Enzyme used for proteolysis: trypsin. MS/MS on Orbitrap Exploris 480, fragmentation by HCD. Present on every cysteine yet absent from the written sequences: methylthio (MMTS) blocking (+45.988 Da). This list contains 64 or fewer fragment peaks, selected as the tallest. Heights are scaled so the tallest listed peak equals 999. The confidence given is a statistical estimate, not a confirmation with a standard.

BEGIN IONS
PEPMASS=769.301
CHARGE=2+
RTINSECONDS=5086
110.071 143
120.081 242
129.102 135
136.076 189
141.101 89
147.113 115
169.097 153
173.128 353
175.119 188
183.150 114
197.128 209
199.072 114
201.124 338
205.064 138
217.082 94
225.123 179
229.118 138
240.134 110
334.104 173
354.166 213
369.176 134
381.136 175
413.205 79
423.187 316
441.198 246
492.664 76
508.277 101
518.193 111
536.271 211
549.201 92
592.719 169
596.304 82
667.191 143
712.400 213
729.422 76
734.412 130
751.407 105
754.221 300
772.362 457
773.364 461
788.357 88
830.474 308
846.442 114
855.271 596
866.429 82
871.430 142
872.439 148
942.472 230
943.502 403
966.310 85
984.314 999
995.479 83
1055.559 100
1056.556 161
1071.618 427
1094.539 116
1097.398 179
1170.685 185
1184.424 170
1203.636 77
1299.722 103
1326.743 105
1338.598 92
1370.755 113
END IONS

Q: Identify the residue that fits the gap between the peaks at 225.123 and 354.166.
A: The gap amounts to 129.043; the matching residue is glutamate (E) at residue mass 129.043.

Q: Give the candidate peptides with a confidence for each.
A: [Gln->pyro-Glu]-QIESIETSCHGCR [confident]

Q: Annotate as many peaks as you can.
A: 110.071 H immonium; 175.119 y1; 197.128 a2; 225.123 b2; 354.166 b3; 381.136 y3; 413.205 a4; 423.187 b4-H2O; 441.198 b4; 492.664 y8(2+); 518.193 y4; 536.271 b5-H2O; 549.201 y9(2+); 592.719 y10(2+); 667.191 y5; 754.221 y6; 855.271 y7; 966.310 y8-H2O; 984.314 y8; 1097.398 y9; 1184.424 y10

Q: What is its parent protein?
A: E3 ubiquitin-protein ligase RNF114 (Rnf114, Q6J2U6), residues 84 to 96.

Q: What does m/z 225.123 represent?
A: The m/z 225.123 peak is b2, meaning the first 2 residues (QI), charge 1+.

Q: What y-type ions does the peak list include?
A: y1, y3, y4, y5, y6, y7, y8, y9 and y10.

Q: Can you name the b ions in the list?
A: b2, b3 and b4.